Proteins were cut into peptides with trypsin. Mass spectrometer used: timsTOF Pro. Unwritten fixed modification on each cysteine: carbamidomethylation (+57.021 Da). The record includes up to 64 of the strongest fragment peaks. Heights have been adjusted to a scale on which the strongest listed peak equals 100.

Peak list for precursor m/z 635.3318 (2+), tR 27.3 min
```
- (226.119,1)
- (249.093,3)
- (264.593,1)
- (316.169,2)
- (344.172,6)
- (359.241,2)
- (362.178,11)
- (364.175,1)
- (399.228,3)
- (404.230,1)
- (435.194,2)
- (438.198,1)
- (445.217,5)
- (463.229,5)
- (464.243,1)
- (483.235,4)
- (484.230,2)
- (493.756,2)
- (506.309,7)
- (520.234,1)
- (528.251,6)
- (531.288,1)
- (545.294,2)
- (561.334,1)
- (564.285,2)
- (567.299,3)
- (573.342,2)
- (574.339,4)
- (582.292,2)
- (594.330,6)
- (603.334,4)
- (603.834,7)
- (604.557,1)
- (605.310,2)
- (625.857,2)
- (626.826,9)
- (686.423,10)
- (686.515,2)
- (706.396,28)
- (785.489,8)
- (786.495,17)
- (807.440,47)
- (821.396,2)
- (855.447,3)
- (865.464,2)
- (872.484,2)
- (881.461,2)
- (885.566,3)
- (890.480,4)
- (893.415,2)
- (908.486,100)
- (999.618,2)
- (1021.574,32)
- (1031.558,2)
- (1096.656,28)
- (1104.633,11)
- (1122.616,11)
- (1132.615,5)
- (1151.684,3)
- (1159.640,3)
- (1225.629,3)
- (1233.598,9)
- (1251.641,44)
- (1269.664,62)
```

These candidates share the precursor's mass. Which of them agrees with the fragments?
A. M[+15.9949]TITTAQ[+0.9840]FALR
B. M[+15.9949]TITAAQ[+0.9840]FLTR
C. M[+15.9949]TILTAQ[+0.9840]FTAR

Answer: A
Number of matched b and y ions: 10 for A, 7 for B and 5 for C.

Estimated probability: 0.98
Peak labels:
359.241 y3
506.309 y4
706.396 y6
807.440 y7
404.230 y7^2+
908.486 y8
1021.574 y9
1122.616 y10
249.093 b2
362.178 b3
463.229 b4
890.480 y8-H2O
1104.633 y10-H2O
344.172 b3-H2O
399.228 b4-CH4SO
445.217 b4-H2O
893.415 b8-H2O
603.334 prec-CH4SO^2+
626.826 prec-NH3^2+
1269.664 prec